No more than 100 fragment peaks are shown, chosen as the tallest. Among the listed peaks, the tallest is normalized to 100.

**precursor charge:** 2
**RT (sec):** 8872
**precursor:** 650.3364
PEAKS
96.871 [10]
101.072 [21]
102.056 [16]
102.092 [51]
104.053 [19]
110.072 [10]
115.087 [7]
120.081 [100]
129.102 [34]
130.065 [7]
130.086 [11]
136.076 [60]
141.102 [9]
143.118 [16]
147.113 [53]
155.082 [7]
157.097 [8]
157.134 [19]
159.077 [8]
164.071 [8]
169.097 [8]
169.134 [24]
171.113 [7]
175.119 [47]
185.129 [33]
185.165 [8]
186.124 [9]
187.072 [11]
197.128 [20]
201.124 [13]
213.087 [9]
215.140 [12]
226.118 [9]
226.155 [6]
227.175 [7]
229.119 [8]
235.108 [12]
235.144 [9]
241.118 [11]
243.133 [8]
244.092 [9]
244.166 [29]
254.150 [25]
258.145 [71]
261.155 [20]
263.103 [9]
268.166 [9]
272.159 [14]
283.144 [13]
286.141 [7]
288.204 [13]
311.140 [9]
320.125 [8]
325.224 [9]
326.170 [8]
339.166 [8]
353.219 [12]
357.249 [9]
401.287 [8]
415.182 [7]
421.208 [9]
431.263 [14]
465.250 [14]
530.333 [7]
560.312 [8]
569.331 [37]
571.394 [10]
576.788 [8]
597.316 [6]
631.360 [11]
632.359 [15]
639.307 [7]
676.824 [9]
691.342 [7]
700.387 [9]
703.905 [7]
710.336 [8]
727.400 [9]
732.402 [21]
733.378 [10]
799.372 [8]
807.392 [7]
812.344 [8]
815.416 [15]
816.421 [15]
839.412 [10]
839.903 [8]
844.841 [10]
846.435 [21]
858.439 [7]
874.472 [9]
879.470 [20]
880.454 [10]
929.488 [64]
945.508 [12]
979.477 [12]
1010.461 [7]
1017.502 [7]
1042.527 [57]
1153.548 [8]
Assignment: no confident match
Measured neutral mass: 1298.658 Da

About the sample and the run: Recorded for this sample: organism: Synechococcus; treatment: cyanophage infection. Enzyme used for proteolysis: trypsin. Fragment spectra were generated by HCD and measured on Q Exactive.